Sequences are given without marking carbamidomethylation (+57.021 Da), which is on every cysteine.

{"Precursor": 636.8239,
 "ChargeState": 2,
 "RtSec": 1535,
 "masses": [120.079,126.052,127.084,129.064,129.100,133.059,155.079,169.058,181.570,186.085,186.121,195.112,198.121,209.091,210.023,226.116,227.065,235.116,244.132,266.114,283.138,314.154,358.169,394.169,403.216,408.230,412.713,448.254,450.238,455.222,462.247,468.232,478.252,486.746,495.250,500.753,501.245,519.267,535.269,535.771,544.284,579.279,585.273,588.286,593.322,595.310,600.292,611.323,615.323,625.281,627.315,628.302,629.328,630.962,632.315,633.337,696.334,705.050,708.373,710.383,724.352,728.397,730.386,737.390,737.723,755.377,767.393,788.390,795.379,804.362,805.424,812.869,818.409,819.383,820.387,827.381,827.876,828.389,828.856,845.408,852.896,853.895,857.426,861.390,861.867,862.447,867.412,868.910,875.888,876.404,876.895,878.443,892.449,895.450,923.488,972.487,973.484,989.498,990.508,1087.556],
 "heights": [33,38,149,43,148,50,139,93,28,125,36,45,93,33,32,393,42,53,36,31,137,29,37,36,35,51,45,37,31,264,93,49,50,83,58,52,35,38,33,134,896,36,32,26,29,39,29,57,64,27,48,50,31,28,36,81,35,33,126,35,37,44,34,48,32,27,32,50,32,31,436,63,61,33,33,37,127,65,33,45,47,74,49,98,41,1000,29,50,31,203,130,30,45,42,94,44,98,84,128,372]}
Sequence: GQPQGPPRPPQGG
Est. probability: 99%
Modifications: none
Elemental formula: C54H85N19O17
Calculated monoisotopic mass: 1271.6371 Da
Bonds covered: 9 of 12
Measured neutral mass: 1271.633 Da
Stretches of unproven order: G1-Q2, P10-Q11
Marked peaks:
133.059 y2+
358.169 y4+
455.222 y5+
611.323 y6+
708.373 y7+
805.424 y8+
403.216 y8++
862.447 y9+
990.508 y10+
1087.556 y11+
544.284 y11++
186.085 b2+
283.138 b3+
973.484 y10-NH3+
535.771 y11-NH3++
169.058 b2-NH3+
266.114 b3-NH3+
394.169 b4-NH3+
628.302 parent-NH3++
127.084 internal-GP-CO
155.079 internal-GP
195.112 internal-PP
198.121 internal-QP-CO
226.116 internal-QP
408.230 internal-GPPR
633.337 internal-PQGPPR

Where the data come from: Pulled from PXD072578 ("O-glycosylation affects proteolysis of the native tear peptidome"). The specimen is from Homo sapiens. Sample details: material: tear fluid; extract: endogenous peptides (10 kDa filtrate). Enzyme field: none; sample not digested. These are HCD spectra acquired on Orbitrap Eclipse.